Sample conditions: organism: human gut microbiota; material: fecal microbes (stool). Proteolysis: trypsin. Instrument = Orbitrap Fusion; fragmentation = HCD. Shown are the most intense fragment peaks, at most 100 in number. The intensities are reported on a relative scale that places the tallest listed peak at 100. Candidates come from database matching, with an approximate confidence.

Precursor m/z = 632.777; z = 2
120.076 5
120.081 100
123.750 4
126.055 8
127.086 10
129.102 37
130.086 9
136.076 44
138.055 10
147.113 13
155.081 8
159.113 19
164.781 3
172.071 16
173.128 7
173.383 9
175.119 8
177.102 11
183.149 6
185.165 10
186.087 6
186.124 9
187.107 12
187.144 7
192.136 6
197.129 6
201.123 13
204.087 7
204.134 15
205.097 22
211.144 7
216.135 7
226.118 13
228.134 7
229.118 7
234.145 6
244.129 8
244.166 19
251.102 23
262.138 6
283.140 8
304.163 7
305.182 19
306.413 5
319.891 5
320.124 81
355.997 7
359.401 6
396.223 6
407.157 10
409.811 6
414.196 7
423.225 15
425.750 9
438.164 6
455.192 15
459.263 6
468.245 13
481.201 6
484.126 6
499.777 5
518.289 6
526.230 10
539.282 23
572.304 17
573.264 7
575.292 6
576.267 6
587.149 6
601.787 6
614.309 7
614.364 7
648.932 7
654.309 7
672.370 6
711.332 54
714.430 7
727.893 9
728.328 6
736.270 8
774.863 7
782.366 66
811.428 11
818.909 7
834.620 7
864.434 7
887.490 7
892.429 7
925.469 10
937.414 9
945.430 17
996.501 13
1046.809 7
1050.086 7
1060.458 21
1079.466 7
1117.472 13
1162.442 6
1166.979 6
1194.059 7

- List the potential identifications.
  FGDYAGDAYTGK
Confidence: 0.99
Other possibilities: none

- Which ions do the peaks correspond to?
  147.113 y1, 204.134 y2, 305.182 y3, 468.245 y4, 539.282 y5, 654.309 y6, 711.332 y7, 782.366 y8, 945.430 y9, 1060.458 y10, 1117.472 y11, 205.097 b2, 320.124 b3, 129.102 y1-H2O, 130.086 y1-NH3, 186.124 y2-H2O, 187.107 y2-NH3, 177.102 a2, 407.157 internal GDYA, 120.081 Imm-F, 136.076 Imm-Y